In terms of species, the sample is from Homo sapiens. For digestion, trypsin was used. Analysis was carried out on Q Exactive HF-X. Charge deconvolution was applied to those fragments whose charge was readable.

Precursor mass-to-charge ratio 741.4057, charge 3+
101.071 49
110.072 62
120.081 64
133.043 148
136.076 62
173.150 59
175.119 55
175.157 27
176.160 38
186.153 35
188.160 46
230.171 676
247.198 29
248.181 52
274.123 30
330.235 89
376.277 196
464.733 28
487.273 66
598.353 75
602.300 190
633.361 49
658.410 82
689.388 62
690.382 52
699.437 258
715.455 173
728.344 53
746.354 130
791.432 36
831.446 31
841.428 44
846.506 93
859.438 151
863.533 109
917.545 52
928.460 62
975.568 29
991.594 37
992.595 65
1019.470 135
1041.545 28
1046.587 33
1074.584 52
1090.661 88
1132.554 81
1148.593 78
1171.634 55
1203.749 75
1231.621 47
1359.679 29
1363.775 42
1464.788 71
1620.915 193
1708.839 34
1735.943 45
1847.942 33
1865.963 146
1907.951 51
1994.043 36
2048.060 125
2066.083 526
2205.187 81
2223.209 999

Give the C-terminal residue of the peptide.
Lysine, written K.

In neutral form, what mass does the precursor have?
2221.195 Da, calculated as (m/z − 1.00728) × 3.

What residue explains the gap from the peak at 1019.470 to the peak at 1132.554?
The difference is 113.084, which corresponds to leucine or isoleucine (L/I), residue mass 113.084.

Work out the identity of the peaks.
y1 +K[TMT6plex]	376.277
y5	863.533
y6 +Q	991.594
y7 +V	1090.661
y8 +L	1203.749
y9 +C[Carbamidomethyl]	1363.775
y12 +GSL	1620.915
y13 +D	1735.943
b2 +[TMT6plex]-QE	487.273
b3 +D	602.300
b5 +GS	746.354
b6 +L	859.438
b7 +C[Carbamidomethyl]	1019.470
b8 +L	1132.554
b9 +V	1231.621
b10 +Q	1359.679
y4-NH3	699.437
y5-NH3	846.506
y14-NH3	1847.942
b5-H2O	728.344
b6-H2O	841.428
a1	330.235
a6	831.446
imm(Q)	101.071
imm(F)	120.081
imm(C(cam))	133.043
whole tag	230.171

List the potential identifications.
1. [TMT6plex]-QEDGSLC[Carbamidomethyl]LVQFPSRK[TMT6plex] | 99%

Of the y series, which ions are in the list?
y1, y5, y6, y7, y8, y9, y12 and y13.

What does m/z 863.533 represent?
The peak at m/z 863.533 is the ion y5, which here means the last 5 residues (FPSRK), charge 1+.

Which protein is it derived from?
Signal recognition particle 19 kDa protein (SRP19, P09132), residues 88 to 102.

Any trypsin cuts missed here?
Total missed: 1 (after R14).